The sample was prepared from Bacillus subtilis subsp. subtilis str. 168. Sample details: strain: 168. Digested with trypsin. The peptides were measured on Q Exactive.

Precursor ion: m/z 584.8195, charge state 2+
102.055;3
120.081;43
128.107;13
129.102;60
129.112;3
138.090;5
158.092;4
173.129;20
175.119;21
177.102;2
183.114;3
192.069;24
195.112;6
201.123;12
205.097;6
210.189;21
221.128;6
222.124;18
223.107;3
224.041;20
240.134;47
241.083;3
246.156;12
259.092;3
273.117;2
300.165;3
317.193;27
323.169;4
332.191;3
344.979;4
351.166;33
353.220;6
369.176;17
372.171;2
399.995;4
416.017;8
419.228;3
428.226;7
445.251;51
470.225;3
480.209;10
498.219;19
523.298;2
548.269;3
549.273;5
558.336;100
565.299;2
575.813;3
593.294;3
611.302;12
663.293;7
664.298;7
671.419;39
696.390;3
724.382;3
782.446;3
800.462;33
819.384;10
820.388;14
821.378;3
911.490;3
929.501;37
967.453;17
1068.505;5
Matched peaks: 175.119: y1, 246.156: y2, 317.193: y3, 445.251: y4, 558.336: y5, 671.419: y6, 800.462: y7, 929.501: y8, 240.134: b2, 369.176: b3, 498.219: b4, 611.302: b5, 724.382: b6, 158.092: y1-NH3, 300.165: y3-NH3, 428.226: y4-NH3, 782.446: y7-H2O, 911.490: y8-H2O, 222.124: b2-H2O, 223.107: b2-NH3, 351.166: b3-H2O, 480.209: b4-H2O, 593.294: b5-H2O, 470.225: a4, 696.390: a6, 575.813: prec-H2O++, 241.083: internal EE-H2O, 259.092: internal EE, 102.055: Imm-E, 129.112: Imm-R
Best candidate: [Gln->pyro-Glu]-QKEEIIQAAR (confidence 0.99)
Mods: cyclisation to pyroglutamate on the N-terminus | Elemental formula: C50H85N15O17 | Calculated mass: 1167.6248 Da | Precursor error: -0.3 ppm | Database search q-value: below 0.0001 | Organism: Bacillus subtilis